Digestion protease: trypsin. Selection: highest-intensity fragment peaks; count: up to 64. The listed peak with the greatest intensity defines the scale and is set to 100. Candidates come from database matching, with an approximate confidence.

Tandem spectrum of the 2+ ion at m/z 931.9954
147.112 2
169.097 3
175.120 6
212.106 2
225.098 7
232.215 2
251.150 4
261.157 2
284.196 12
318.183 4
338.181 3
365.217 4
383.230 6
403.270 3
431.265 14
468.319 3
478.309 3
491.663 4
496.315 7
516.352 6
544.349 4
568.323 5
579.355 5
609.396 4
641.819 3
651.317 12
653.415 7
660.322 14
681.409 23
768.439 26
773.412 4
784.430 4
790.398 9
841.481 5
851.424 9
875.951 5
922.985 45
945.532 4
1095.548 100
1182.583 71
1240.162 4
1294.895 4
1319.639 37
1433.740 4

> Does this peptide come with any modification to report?
No, none to report.

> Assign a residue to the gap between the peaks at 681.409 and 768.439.
With a residue mass of 87.032, serine (S) matches the gap of 87.030.

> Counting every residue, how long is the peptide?
Length: 16 residues.

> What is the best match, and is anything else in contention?
1. LGIFLHSPFPSSEIYR (99%)

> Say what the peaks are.
175.120 (y1); 225.098 (internal HS); 251.150 (internal LH); 284.196 (b3); 318.183 (internal GIF); 338.181 (y2); 403.270 (a4); 431.265 (b4); 516.352 (a5); 544.349 (b5); 651.317 (y11-H2O++); 653.415 (a6); 660.322 (y11++); 681.409 (b6); 768.439 (b7); 790.398 (y13++); 851.424 (y7); 922.985 (parent-H2O++); 1095.548 (y9); 1182.583 (y10); 1319.639 (y11)

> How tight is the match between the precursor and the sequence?
Compared with the calculated m/z (931.9936), the error amounts to +1.9 ppm.

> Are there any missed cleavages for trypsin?
No missed cleavages.

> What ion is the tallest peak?
Peak m/z 1095.548 -> y9: the last 9 residues (PFPSSEIYR), charge 1+.

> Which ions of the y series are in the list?
y1, y2, y7, y9, y10, y11 and y13.